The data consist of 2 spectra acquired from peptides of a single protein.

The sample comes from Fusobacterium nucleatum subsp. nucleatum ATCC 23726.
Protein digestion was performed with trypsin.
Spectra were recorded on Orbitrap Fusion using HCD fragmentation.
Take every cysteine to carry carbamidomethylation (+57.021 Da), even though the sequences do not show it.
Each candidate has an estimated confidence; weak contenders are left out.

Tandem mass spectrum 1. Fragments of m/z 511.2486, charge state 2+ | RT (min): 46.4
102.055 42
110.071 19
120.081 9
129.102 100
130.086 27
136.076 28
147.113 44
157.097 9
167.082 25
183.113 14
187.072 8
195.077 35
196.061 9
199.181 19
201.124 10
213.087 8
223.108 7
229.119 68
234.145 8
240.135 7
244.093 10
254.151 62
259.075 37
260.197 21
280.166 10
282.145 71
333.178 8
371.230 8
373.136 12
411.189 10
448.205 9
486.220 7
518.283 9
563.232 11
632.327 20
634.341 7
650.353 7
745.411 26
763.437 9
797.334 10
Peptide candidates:
1. EM[Oxidation]LNEELK [almost certain]
Marked peaks:
102.055 42 a(1)
110.071 19 unknown
120.081 9 unknown
129.102 100 y(1)-H2O
130.086 27 y(1)-NH3
136.076 28 unknown
147.113 44 y(1)
157.097 9 unknown
167.082 25 unknown
183.113 14 unknown
187.072 8 unknown
195.077 35 unknown
196.061 9 unknown
199.181 19 unknown
201.124 10 unknown
213.087 8 b(2)-CH4SO
223.108 7 unknown
229.119 68 unknown
234.145 8 unknown
240.135 7 unknown
244.093 10 unknown
254.151 62 unknown
259.075 37 b(2)-H2O
260.197 21 y(2)
280.166 10 unknown
282.145 71 unknown
333.178 8 unknown
371.230 8 y(3)-H2O
373.136 12 NEE internal
411.189 10 unknown
448.205 9 unknown
486.220 7 LNEE internal
518.283 9 y(4)
563.232 11 unknown
632.327 20 y(5)
634.341 7 unknown
650.353 7 unknown
745.411 26 y(6)
763.437 9 unknown
797.334 10 unknown

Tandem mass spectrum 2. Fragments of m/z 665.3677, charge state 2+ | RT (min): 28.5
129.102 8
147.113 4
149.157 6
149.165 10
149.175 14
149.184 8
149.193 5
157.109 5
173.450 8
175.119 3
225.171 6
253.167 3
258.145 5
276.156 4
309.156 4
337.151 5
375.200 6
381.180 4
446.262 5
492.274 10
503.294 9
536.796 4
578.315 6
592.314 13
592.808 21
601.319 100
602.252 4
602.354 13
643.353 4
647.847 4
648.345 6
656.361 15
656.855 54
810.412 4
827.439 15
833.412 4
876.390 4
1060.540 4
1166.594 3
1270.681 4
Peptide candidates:
1. RLQVGTGDRAEK [almost certain]
Marked peaks:
129.102 8 y(1)-H2O
147.113 4 y(1)
149.157 6 unknown
149.165 10 unknown
149.175 14 unknown
149.184 8 unknown
149.193 5 unknown
157.109 5 unknown
173.450 8 unknown
175.119 3 unknown
225.171 6 unknown
253.167 3 b(2)-NH3
258.145 5 y(2)-H2O
276.156 4 y(2)
309.156 4 unknown
337.151 5 unknown
375.200 6 unknown
381.180 4 unknown
446.262 5 unknown
492.274 10 b(9)^2
503.294 9 y(4)
536.796 4 unknown
578.315 6 y(11)-H2O^2
592.314 13 b(11)^2
592.808 21 unknown
601.319 100 unknown
602.252 4 unknown
602.354 13 unknown
643.353 4 unknown
647.847 4 unknown
648.345 6 unknown
656.361 15 parent-H2O^2
656.855 54 parent-NH3^2
810.412 4 b(8)-NH3
827.439 15 b(8)
833.412 4 y(8)
876.390 4 unknown
1060.540 4 y(10)
1166.594 3 b(11)-NH3
1270.681 4 unknown

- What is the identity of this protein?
  Peptide chain release factor 1 (prfA, Q8R5W0).

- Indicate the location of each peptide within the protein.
  EMLNEELK (83-90), RLQVGTGDRAEK (302-313).

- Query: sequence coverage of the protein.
  5% of the sequence (20 out of 365 residues).